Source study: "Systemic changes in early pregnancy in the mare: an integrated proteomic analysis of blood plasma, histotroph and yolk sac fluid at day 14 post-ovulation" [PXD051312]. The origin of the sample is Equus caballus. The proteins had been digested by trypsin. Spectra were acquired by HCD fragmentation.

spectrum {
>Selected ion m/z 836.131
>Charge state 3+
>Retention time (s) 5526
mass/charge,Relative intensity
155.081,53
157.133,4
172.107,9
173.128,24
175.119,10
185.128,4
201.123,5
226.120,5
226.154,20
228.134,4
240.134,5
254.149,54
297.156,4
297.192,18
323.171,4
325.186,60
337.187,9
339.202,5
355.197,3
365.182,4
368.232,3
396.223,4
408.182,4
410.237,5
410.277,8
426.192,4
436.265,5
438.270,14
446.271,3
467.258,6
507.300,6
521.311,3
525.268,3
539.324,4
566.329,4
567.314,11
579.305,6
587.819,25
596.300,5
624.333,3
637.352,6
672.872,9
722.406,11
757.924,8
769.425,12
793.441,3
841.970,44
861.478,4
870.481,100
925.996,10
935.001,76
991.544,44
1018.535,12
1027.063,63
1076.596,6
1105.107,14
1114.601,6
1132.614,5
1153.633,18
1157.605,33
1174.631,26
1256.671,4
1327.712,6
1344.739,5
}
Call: SLPGVAIEGPAAVAVPGPAYSRALSR
How sure: 99%
Lower-ranked matches: nothing close
Molecular formula: C112H184N32O33 | Stretches of unproven order: S1-L2, P16-R22, A23-S25
Ion assignments: internal PG (155.081), internal AI-28 (157.133), a(2) (173.128), y(1) (175.119), internal AI (185.128), b(2) (201.123), internal GPA (226.120), internal GVA (228.134), internal PAA (240.134), internal PGV (254.149), internal GPAA (297.156), internal PGPA (323.171), internal PGVA (325.186), b(4)-18 (337.187), internal PAAV (339.202), b(4) (355.197), internal PAAVA (410.237), internal PGVAI (438.270), y(4) (446.271), internal PGVAIE (567.314), y(11)-17^2+ (579.305), y(11)^2+ (587.819), y(12)^2+ (637.352), y(13)^2+ (672.872), y(14)^2+ (722.406), y(15)^2+ (757.924), y(24)^3+ (769.425), y(16)^2+ (793.441), y(17)^2+ (841.970), y(18)-18^2+ (861.478), y(18)^2+ (870.481), y(19)-18^2+ (925.996), y(19)^2+ (935.001), y(20)^2+ (991.544), y(21)^2+ (1027.063), y(22)^2+ (1076.596), y(23)^2+ (1105.107), b(24)-17^2+ (1114.601), y(24)^2+ (1153.633), y(11)-17 (1157.605), y(11) (1174.631), y(12)-17 (1256.671), y(13)-17 (1327.712), y(13) (1344.739)